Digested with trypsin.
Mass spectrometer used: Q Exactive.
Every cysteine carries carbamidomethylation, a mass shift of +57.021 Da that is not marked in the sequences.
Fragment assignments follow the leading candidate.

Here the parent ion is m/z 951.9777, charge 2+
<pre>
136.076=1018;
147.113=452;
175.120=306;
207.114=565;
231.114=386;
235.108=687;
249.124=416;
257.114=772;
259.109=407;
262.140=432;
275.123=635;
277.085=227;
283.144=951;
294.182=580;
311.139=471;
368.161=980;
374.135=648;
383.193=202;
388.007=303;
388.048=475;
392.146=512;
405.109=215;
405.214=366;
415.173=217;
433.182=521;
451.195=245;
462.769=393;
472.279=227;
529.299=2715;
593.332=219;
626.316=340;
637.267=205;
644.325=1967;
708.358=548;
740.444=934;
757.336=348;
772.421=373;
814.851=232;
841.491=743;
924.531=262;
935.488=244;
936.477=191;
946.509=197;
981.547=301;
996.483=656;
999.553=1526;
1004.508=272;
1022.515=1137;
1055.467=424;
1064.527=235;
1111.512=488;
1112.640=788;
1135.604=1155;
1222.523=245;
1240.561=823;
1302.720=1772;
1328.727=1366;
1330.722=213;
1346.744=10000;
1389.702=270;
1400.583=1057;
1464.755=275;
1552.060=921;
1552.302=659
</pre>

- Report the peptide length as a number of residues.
  17 residues long.

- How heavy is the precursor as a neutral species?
  1901.941 Da, i.e. (m/z − 1.00728) × 2.

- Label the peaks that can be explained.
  [(147.113, "y1"), (262.140, "y2"), (472.279, "y4"), (529.299, "y5"), (644.325, "y6"), (772.421, "y7"), (935.488, "y8"), (1022.515, "y9"), (1135.604, "y10"), (1464.755, "y13"), (311.139, "b2"), (368.161, "b3"), (626.316, "y6-H2O"), (1004.508, "y9-H2O"), (637.267, "b6-H2O"), (283.144, "a2"), (383.193, "int(N[Deamidated]GPI)"), (136.076, "immonium Y")]

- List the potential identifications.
  #1 FYGATDIISYKN[Deamidated]GPIDK | very high, 99%

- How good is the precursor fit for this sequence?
  Using the theoretical m/z of 951.9778, one obtains an error of -0.1 ppm.

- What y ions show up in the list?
  y1, y2, y4, y5, y6, y7, y8, y9, y10 and y13.

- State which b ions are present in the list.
  b2 and b3.